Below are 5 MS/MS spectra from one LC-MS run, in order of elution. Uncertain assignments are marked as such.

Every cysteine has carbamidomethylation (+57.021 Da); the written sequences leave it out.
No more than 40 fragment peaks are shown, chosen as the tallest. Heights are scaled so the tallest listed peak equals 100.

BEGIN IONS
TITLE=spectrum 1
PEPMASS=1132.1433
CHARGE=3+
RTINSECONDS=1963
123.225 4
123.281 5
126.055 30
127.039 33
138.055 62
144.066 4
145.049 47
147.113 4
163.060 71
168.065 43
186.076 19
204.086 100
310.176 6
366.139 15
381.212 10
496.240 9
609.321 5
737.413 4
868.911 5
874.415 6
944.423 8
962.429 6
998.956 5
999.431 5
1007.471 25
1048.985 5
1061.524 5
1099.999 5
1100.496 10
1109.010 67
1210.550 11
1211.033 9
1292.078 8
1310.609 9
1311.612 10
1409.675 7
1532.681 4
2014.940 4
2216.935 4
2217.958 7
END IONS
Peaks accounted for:
147.11 → y1 +K
310.18 → y2 +Y
381.21 → y3 +A
496.24 → y4 +D
609.32 → y5 +I
737.41 → y6 +K
1310.61 → y11
1409.68 → y12 +V
138.06 → oxonium HexNAc fragment
144.07 → oxonium HexNAc fragment
168.07 → oxonium HexNAc-2H2O
186.08 → oxonium HexNAc-H2O
204.09 → oxonium HexNAc
366.14 → oxonium HexHexNAc
1007.47 → Y0++
1109.01 → Y1++
1210.55 → Y2++
1311.61 → y11 isotope
ID: TSN[Glycan:HexNAc2Hex6]SSQVSNEQDKIDAYK at M+2
Probability: 90%
Other possibilities: n/a
Calculated mass: 3391.4044 Da; Order not fixed by the main ion series: T1-Q6, S8-D12

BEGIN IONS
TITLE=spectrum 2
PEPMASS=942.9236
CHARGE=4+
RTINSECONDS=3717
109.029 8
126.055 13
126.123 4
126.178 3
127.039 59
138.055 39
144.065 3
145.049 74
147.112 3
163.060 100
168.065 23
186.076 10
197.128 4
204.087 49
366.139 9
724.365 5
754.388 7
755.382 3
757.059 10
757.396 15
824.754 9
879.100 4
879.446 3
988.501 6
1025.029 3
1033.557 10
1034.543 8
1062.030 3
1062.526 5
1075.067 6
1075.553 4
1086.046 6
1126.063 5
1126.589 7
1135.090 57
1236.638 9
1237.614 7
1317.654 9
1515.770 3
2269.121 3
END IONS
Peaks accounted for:
147.11 → y1 +K
197.13 → b2 +VP
754.39 → b7
988.50 → b9 +PH
138.06 → oxonium HexNAc fragment
144.07 → oxonium HexNAc fragment
168.07 → oxonium HexNAc-2H2O
186.08 → oxonium HexNAc-H2O
204.09 → oxonium HexNAc
366.14 → oxonium HexHexNAc
757.06 → Y1+++
824.75 → Y2+++
1033.56 → Y0++
1135.09 → Y1++
1236.64 → Y2++
1317.65 → Y3++
757.40 → Y1+++ isotope
ID: VPVSHSFPHPLYN[Glycan:HexNAc2Hex8]MSLLK
Probability: 90%
Other possibilities: n/a
Calculated mass: 3767.6632 Da; Order not fixed by the main ion series: V1-P2, V3-F7, P8-H9, P10-L17

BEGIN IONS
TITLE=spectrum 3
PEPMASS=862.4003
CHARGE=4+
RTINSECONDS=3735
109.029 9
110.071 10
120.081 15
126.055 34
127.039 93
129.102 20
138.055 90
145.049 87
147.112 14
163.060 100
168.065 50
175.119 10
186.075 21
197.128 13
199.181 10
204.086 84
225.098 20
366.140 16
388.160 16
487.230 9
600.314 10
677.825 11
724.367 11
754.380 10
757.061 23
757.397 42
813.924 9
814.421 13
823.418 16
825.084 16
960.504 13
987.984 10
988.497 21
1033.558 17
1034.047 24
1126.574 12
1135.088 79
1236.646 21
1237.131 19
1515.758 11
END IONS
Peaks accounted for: none made
ID: no peptide assigned

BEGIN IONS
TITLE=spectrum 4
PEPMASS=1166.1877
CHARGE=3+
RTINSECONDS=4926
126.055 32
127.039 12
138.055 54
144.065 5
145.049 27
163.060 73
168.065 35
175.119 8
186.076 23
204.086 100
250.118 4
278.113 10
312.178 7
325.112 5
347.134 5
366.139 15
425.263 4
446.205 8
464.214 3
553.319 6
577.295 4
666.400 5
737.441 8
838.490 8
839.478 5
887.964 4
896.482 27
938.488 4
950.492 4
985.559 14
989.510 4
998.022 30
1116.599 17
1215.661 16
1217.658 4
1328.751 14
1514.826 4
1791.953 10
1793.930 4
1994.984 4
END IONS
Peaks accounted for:
175.12 → y1 +R
312.18 → y2 +H
425.26 → y3 +L
553.32 → y4 +Q
666.40 → y5 +L
737.44 → y6 +A
838.49 → y7 +T
985.56 → y8 +F
1116.60 → y9 +M
1215.66 → y10 +V
1328.75 → y11 +I
278.11 → b2 +NY
464.21 → b4 +SV
577.30 → b5 +I
347.13 → b3-H2O
446.21 → b4-H2O
250.12 → a2
138.06 → oxonium HexNAc fragment
144.07 → oxonium HexNAc fragment
168.07 → oxonium HexNAc-2H2O
186.08 → oxonium HexNAc-H2O
204.09 → oxonium HexNAc
366.14 → oxonium HexHexNAc
896.48 → Y0++
998.02 → Y1++
1791.95 → Y0
ID: N[Glycan:HexNAc2Hex8]YSVIVMFTALQLHR at M+2
Probability: 90%
Other possibilities: n/a
Calculated mass: 3493.5315 Da; Order not fixed by the main ion series: N1-Y2, S3-V4

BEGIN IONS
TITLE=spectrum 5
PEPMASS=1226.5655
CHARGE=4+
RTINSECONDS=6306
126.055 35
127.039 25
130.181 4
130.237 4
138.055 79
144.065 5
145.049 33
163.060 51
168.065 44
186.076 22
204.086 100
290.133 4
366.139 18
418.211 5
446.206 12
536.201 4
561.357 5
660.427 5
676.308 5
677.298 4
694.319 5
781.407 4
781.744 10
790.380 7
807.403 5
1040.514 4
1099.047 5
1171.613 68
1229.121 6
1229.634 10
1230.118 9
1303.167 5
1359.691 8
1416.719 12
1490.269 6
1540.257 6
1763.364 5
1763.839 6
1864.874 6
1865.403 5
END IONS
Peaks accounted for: none made
ID: no confident match

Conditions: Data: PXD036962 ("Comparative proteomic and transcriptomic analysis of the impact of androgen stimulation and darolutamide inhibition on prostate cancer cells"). Source species: Homo sapiens. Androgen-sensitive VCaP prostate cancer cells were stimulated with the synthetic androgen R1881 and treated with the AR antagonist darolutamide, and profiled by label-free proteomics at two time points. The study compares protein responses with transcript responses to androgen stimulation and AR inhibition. Sample conditions: strain: VCaP; material: prostate cancer cell line. Protease used: trypsin. Tandem mass spectra were obtained on Q Exactive Plus by means of HCD fragmentation.